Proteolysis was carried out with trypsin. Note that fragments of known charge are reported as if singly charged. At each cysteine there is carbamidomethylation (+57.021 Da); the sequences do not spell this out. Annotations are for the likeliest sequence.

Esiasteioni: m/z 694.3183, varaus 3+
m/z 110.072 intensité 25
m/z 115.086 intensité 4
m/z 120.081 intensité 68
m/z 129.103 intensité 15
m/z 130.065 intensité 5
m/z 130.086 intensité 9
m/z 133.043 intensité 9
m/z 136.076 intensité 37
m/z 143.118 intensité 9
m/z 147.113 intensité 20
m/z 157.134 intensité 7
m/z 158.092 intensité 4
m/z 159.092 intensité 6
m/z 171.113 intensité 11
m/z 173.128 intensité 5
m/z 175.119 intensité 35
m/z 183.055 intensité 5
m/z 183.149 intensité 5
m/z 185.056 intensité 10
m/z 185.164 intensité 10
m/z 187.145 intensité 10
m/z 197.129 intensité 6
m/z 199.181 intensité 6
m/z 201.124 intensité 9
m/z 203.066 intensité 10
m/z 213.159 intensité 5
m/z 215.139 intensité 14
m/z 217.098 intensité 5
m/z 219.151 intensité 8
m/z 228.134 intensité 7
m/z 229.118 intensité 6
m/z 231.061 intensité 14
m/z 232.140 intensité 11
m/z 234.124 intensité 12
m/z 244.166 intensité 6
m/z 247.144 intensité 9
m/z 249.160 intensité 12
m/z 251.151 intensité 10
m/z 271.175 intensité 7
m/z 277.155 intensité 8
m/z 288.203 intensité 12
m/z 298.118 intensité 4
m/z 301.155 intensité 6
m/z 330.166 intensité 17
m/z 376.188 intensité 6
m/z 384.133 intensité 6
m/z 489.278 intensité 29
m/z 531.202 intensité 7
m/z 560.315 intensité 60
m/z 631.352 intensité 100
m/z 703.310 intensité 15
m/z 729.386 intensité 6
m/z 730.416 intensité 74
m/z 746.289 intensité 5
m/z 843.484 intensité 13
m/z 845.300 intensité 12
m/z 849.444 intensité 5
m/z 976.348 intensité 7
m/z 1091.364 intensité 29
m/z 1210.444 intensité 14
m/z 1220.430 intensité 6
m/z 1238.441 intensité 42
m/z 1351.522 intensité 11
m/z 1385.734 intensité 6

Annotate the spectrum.
y1 (175.12) | y2 (288.20) | y4 (489.28) | y5 (560.32) | y6 (631.35) | y7 (730.42) | b2 (231.06) | b7 (845.30) | b8 (976.35) | b9 (1091.36) | b10 (1238.44) | b11 (1351.52) | y1-NH3 (158.09) | y2-NH3 (271.18) | b10-H2O (1220.43) | a2 (203.07) | a10 (1210.44) | internal VA-CO (143.12) | internal VA (171.11) | internal IV-CO (185.16) | internal IV (213.16) | internal NL (228.13) | internal DFI (376.19) | internal HMD (384.13) | internal FHMD (531.20) | immonium H (110.07) | immonium F (120.08)

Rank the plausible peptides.
  DDDTNFHMDFIVAASNLR - confident

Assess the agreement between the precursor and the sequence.
The m/z calculates to 694.3179, so the error is +0.5 ppm.

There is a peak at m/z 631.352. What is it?
Ion y6 is the peak at m/z 631.352: the last 6 residues (AASNLR), charge 1+.